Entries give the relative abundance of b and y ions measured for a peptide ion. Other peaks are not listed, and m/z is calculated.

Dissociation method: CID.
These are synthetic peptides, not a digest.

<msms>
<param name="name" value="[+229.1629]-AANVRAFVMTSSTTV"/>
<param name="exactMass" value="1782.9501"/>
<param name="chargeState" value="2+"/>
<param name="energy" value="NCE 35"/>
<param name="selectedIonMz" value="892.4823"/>
<mass_to_charge>301.207 320.182 372.244 407.214 480.285 486.287 494.246 529.819 585.356 595.293 600.308 645.863 649.842 689.379 706.864 726.334 732.895 741.457 742.382 783.419 812.494 825.402 833.943 959.562 972.471 1058.631 1189.671 1199.609 1290.719 1298.677 1377.751 1412.720 1464.783 1483.757 1565.831</mass_to_charge>
<I>15 1 16 2 4 8 2 7 5 16 1 32 2 32 3 4 58 36 8 98 64 43 100 10 1 24 21 9 12 4 10 7 7 11 5</I>
<assignment>"b1" "y3" "b2" "y4" "b7²⁺" "b3" "y5" "b8²⁺" "b4" "y6" "y11²⁺" "b10²⁺" "y12²⁺" "b11²⁺" "y13²⁺" "y7" "b12²⁺" "b5" "y14²⁺" "b13²⁺" "b6" "y8" "b14²⁺" "b7" "y9" "b8" "b9" "y11" "b10" "y12" "b11" "y13" "b12" "y14" "b13"</assignment>
</msms>

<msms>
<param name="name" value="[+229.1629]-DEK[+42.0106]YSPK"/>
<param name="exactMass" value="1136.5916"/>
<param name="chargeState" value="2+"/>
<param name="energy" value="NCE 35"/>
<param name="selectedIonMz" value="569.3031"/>
<mass_to_charge>244.166 331.198 345.197 404.208 447.724 474.240 494.261 496.250 644.345 664.366 793.409 807.409 894.441 991.493</mass_to_charge>
<I>34 14 12 1 8 19 5 8 31 12 10 39 100 2</I>
<assignment>"y2" "y3" "b1" "b4²⁺" "b5²⁺" "b2" "y4" "b6²⁺" "b3" "y5" "y6" "b4" "b5" "b6"</assignment>
</msms>

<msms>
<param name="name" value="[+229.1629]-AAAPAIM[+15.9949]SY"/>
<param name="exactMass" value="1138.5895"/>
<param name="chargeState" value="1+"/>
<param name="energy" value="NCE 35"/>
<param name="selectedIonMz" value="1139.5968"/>
<mass_to_charge>372.244 416.149 443.282 529.233 540.334 611.371 697.323 724.456 768.360 839.397 871.491 958.523</mass_to_charge>
<I>22 4 72 4 6 46 81 100 20 7 46 33</I>
<assignment>"b2" "y3" "b3" "y4" "b4" "b5" "y6" "b6" "y7" "y8" "b7" "b8"</assignment>
</msms>

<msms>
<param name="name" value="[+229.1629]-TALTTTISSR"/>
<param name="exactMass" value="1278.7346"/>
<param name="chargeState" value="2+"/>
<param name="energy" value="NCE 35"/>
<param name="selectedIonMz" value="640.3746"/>
<mass_to_charge>262.151 331.218 349.183 402.255 462.267 515.339 563.315 616.387 664.362 717.434 765.410 818.482 878.494 931.566 949.531 1018.598 1105.630</mass_to_charge>
<I>6 33 8 44 8 48 10 40 25 21 58 48 48 29 100 23 15</I>
<assignment>"y2" "b1" "y3" "b2" "y4" "b3" "y5" "b4" "y6" "b5" "y7" "b6" "y8" "b7" "y9" "b8" "b9"</assignment>
</msms>

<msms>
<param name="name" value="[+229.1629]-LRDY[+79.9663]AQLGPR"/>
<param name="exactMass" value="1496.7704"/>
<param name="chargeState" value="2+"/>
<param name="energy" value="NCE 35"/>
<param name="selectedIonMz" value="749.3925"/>
<mass_to_charge>272.172 329.193 343.254 442.277 464.728 499.355 500.218 528.758 570.336 578.269 585.299 613.810 614.382 641.373 662.337 857.412 884.403 928.449 999.430 1056.508 1155.531 1169.592 1226.613 1323.666</mass_to_charge>
<I>8 20 12 19 2 24 5 19 9 25 11 19 100 11 26 6 96 11 42 22 10 32 28 12</I>
<assignment>"y2" "y3" "b1" "y4" "b5²⁺" "b2" "y8²⁺" "b6²⁺" "y5" "y9²⁺" "b7²⁺" "b8²⁺" "b3" "y6" "b9²⁺" "b4" "y7" "b5" "y8" "b6" "y9" "b7" "b8" "b9"</assignment>
</msms>

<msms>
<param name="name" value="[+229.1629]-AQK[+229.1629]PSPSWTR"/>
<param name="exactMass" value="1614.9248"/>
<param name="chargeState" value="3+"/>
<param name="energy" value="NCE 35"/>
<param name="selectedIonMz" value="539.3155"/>
<mass_to_charge>175.119 231.627 276.167 301.207 323.669 367.185 393.766 415.711 429.266 442.292 462.246 485.808 534.334 549.278 577.850 594.340 646.331 658.370 670.890 721.414 733.363 786.524 830.416 970.609 1154.693</mass_to_charge>
<I>19 4 4 18 1 2 73 1 21 6 5 46 3 4 87 27 24 42 69 100 8 8 64 2 1</I>
<assignment>"y1" "y3²⁺" "y2" "b1" "y5²⁺" "y6²⁺" "b3²⁺" "y7²⁺" "b2" "b4²⁺" "y3" "b5²⁺" "b6²⁺" "y4" "b7²⁺" "y8²⁺" "y5" "y9²⁺" "b8²⁺" "b9²⁺" "y6" "b3" "y7" "b5" "b7"</assignment>
</msms>

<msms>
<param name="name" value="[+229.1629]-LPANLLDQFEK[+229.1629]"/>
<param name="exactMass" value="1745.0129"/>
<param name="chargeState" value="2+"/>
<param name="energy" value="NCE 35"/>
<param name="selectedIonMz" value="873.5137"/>
<mass_to_charge>343.254 376.276 440.307 505.318 511.344 625.387 652.387 653.864 702.390 738.471 780.445 851.555 895.472 966.582 1008.556 1094.641 1121.640 1235.683 1241.709 1306.720 1370.752 1403.773</mass_to_charge>
<I>39 19 2 12 4 12 16 4 20 13 56 11 28 55 22 6 9 7 4 3 10 100</I>
<assignment>"b1" "y1" "b2" "y2" "b3" "b4" "y3" "y9²⁺" "y10²⁺" "b5" "y4" "b6" "y5" "b7" "y6" "b8" "y7" "y8" "b9" "y9" "b10" "y10"</assignment>
</msms>

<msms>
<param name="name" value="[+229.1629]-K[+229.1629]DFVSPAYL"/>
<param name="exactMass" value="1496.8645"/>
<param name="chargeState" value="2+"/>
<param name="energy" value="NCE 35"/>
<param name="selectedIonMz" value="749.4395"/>
<mass_to_charge>295.165 463.255 474.800 518.316 550.287 566.842 587.428 602.361 683.892 702.455 796.424 849.523 948.592 1035.624 1203.714</mass_to_charge>
<I>5 10 16 25 5 6 4 100 90 18 2 5 20 22 5</I>
<assignment>"y2" "y4" "b4²⁺" "b5²⁺" "y5" "b6²⁺" "b1" "b7²⁺" "b8²⁺" "b2" "y7" "b3" "b4" "b5" "b7"</assignment>
</msms>

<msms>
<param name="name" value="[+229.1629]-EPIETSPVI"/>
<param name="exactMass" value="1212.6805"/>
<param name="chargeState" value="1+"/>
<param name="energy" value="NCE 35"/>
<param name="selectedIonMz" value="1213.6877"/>
<mass_to_charge>359.213 456.266 569.350 698.392 799.440 855.482 886.472 983.525 1082.593</mass_to_charge>
<I>12 5 18 52 45 23 100 6 61</I>
<assignment>"b1" "b2" "b3" "b4" "b5" "y8" "b6" "b7" "b8"</assignment>
</msms>